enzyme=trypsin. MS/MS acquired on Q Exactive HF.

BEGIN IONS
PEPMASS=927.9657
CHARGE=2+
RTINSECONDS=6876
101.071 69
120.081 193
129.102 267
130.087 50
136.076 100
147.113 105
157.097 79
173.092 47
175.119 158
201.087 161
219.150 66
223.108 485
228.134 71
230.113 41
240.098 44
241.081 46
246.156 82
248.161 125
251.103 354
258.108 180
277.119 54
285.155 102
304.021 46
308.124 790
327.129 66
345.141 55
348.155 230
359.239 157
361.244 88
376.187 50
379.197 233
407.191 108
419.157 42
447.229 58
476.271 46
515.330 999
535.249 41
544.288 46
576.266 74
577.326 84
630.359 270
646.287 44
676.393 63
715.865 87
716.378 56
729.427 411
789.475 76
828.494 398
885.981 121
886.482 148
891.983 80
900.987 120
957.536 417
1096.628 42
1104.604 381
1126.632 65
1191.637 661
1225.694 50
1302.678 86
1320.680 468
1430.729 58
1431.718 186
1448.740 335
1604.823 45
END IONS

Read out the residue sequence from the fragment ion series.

The precursor m/z of 927.9657 at charge 2+ translates to a neutral mass of 1853.917 Da.

y fragments, read from the C-terminus, starting with one water and one proton (19.018):
y1 175.119: +156.101 = R
y2 246.156: +71.037 = A
y3 359.239: +113.083 = L/I
y(n) 515.330: +156.091 = tentatively R, or G + V, order unknown
y(n) 630.359: +115.029 = possibly D
y(n) 729.427: +99.068 = V
y(n) 828.494: +99.067 = V
y(n) 957.536: +129.042 = E
y(n) 1104.604: +147.068 = F
y(n) 1191.637: +87.033 = S
y(n) 1320.680: +129.043 = E
y(n) 1448.740: +128.060 = Q
y(n) 1604.823: +156.083 = tentatively R, or G + V, order unknown
Taking the last y ion from MH+ leaves 250.10 = tentatively S + Y, order unknown

b series from the N-terminal end, starting value H+ (1.007):
b2 251.103: +250.096 = tentatively S + Y, order unknown
b3 308.124: +57.021 = G
b4 407.191: +99.067 = V
b5 535.249: +128.058 = Q

Sequence with mass gaps: [gap 250.096]GVQESFEVV[gap 115.029][gap 156.091]LAR. Each L may be isoleucine.

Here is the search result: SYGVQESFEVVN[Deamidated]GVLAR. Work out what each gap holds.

SY accounts for the 250.096 gap (calc. 250.095).
N[Deamidated] accounts for the 115.029 gap (calc. 115.027).
GV accounts for the 156.091 gap (calc. 156.090).
The peptide's calculated mass is 1853.916 Da.

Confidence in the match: 0.99
Fragment assignments: [(101.071, "immonium Q"), (120.081, "immonium F"), (129.102, "int(GV-CO)"), (136.076, "immonium Y"), (157.097, "int(GV)"), (175.119, "y1+"), (223.108, "a2+"), (228.134, "int(VQ)"), (230.113, "int(QE-CO)"), (240.098, "int(QE-H2O)"), (246.156, "y2+"), (251.103, "b2+"), (258.108, "int(QE)"), (277.119, "int(FE)"), (285.155, "int(GVQ)"), (308.124, "b3+"), (327.129, "int(QES-H2O)"), (345.141, "int(QES)"), (359.239, "y3+"), (376.187, "int(FEV)"), (379.197, "a4+"), (407.191, "b4+"), (515.330, "y5+"), (535.249, "b5+"), (544.288, "y10-NH3++"), (630.359, "y6+"), (646.287, "b6-H2O+"), (715.865, "y13-H2O++"), (729.427, "y7+"), (828.494, "y8+"), (957.536, "y9+"), (1104.604, "y10+"), (1191.637, "y11+"), (1302.678, "y12-H2O+"), (1320.680, "y12+"), (1430.729, "y13-H2O+"), (1431.718, "y13-NH3+"), (1448.740, "y13+"), (1604.823, "y15+")]